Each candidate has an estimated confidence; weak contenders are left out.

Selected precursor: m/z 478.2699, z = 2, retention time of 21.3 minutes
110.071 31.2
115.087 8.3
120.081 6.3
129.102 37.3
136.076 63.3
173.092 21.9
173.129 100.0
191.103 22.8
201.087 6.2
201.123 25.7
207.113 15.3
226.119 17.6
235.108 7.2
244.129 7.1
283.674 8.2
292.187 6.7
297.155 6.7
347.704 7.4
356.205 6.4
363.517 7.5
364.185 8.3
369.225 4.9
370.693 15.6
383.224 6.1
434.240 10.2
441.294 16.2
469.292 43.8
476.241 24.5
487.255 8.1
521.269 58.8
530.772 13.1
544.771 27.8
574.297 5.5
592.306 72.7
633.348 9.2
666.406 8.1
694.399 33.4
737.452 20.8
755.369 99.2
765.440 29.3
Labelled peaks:
m/z 469.29: b4
m/z 694.40: b6
m/z 765.44: b7
m/z 191.10: y2
m/z 173.09: y2-H2O
m/z 441.29: a4
m/z 434.24: y8-NH3++
m/z 283.67: b5++
m/z 666.41: a6
m/z 487.26: y5
m/z 347.70: b6++
m/z 244.13: y3-H2O
m/z 297.16: internal PQA
m/z 356.21: b3
m/z 383.22: b7++
Call: ARQIPQATA [secure, 99%]
Modified residues: none; Molecular formula: C40H70N14O13; Monoisotopic mass: 954.5247 Da; Explained intensity: 25%; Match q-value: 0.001; Stretches of unproven order: A1-Q3, T8-A9

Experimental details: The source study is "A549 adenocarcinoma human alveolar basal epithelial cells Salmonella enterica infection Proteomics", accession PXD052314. Species in the dataset: Escherichia coli and Homo sapiens. Protease treatment was omitted before the peptides were measured. MS2 spectra: HCD, acquired on Orbitrap Exploris 480.